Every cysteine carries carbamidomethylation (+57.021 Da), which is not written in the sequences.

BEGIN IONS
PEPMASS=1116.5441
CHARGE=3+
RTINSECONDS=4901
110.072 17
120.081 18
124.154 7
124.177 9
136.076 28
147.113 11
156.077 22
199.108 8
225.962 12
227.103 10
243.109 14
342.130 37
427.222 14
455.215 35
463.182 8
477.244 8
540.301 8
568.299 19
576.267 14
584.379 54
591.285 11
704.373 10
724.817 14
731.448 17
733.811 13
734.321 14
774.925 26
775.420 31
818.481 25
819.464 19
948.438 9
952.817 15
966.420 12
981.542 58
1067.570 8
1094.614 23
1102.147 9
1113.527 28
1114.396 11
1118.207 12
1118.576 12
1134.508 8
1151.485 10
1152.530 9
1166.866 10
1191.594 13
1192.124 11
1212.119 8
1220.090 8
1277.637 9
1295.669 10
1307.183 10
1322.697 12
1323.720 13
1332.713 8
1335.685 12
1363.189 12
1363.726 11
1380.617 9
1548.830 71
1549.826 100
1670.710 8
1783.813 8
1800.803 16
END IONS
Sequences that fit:
  EGEFISM(+15.99)GVNAGGNSYGIPEDLIYSFPVQIK (highly likely)
Mods: oxidation on M7
Molecular formula: C151H227N35O49S
Matched intensity: 56%
Bond coverage: 11 of 30
Stretches of unproven order: E1-F4, S6-V9, N10-A11, G12-I18, P19-L22, P27-I30
Peak assignments:
- 120.081: imm F
- 136.076: imm Y
- 147.113: y1
- 243.109: int(NAG)
- 342.130: int(PED)
- 455.215: int(IPED)
- 463.182: b4
- 568.299: int(PEDLI)
- 576.267: b5
- 584.379: y5
- 731.448: y6
- 774.925: y13++
- 775.420: y13++ 13C
- 818.481: y7
- 966.420: b9
- 981.542: y8
- 1094.614: y9
- 1151.485: b11
- 1191.594: y22++
- 1548.830: y13
- 1549.826: y13 13C

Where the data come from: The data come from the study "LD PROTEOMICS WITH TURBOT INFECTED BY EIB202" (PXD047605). The sample was taken from Scophthalmus maximus. Liver homogenised in sucrose buffer, lipid droplets purified by ultracentrifugation and washing, proteins extracted; 4D label-free LC-MS/MS on Q Exactive HF. The digesting enzyme was trypsin. Instrument = Q Exactive HF; fragmentation = HCD.